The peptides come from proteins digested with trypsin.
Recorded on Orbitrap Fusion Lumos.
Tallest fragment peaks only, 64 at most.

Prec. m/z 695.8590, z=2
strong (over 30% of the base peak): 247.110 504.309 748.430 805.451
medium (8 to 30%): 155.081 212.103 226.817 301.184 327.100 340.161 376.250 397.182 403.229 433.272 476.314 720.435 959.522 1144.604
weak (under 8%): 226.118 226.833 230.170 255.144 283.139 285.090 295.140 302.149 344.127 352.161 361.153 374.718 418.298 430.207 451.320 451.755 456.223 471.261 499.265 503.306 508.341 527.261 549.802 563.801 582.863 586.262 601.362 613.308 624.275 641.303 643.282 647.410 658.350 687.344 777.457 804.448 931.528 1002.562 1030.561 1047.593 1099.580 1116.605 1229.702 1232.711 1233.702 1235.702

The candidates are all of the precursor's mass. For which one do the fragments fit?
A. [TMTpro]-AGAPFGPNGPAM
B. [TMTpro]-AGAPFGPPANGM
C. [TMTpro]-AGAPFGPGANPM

C ([TMTpro]-AGAPFGPGANPM).

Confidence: 0.99
Peak identities:
155.081 → int(GP)
212.103 → int(NP)
226.118 → int(GAP)
247.110 → y2
283.139 → int(ANP)
302.149 → int(PFG)
340.161 → int(PGAN)
344.127 → y3-17
361.153 → y3
376.250 → b1
433.272 → b2
456.223 → int(PFGPG)
476.314 → a3
504.309 → b3
527.261 → int(PFGPGA)
586.262 → y6
601.362 → b4
643.282 → y7
687.344 → parent-17^2+
720.435 → a5
748.430 → b5
777.457 → a6
805.451 → b6
931.528 → a8
959.522 → b8
1002.562 → a9
1030.561 → b9
1116.605 → a10
1144.604 → b10